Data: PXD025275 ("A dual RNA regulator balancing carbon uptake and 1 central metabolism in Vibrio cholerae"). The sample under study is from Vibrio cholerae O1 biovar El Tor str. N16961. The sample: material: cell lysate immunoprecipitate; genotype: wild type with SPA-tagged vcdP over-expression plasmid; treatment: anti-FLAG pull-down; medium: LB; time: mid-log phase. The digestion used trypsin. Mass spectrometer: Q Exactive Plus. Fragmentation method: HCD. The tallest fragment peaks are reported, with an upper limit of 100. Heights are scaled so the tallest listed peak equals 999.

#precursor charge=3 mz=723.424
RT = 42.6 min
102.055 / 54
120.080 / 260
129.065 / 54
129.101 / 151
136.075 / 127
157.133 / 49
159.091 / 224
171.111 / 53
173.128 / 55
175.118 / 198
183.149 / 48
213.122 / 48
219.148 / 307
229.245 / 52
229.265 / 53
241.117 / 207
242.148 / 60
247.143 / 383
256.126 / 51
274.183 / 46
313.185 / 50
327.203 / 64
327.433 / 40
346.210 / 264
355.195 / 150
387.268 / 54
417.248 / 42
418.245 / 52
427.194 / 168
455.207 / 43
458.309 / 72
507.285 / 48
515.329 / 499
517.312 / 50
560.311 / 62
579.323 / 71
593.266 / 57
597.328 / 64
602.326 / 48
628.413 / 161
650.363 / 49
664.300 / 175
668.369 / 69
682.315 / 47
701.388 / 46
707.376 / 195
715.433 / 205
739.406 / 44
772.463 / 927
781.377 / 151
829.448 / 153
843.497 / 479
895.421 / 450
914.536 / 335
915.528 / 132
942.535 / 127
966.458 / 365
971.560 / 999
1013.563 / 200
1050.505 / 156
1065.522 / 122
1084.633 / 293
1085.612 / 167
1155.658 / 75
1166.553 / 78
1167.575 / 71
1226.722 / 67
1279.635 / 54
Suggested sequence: VFVAGAGVAGLAAIGAAGSLGAIVR
Estimated confidence: almost certain
Competing matches: none close
Molecular formula: C98H166N28O27; Cleavages seen: 20 of 24; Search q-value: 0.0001; Source protein: NAD(P) transhydrogenase subunit alpha (VC_A0563, Q9KM26); Protein positions: 168-192; Protein's organism: Vibrio cholerae; Order not shown by the fragments: V1-F2, G5-G7, A9-G10
Peak identities: 120.080: immonium F, 129.065: internal AG, 171.111: internal VA, 175.118: y1, 219.148: a2, 242.148: internal AGL, 247.143: b2, 274.183: y2, 313.185: internal AGLA, 346.210: b3, 387.268: y3, 417.248: b4, 458.309: y4, 515.329: y5, 602.326: b7, 628.413: y6, 701.388: b8, 715.433: y7, 772.463: y8, 829.448: b10, 843.497: y9, 914.536: y10, 942.535: b11, 971.560: y11, 1013.563: b12, 1084.633: y12, 1155.658: y13, 1226.722: y14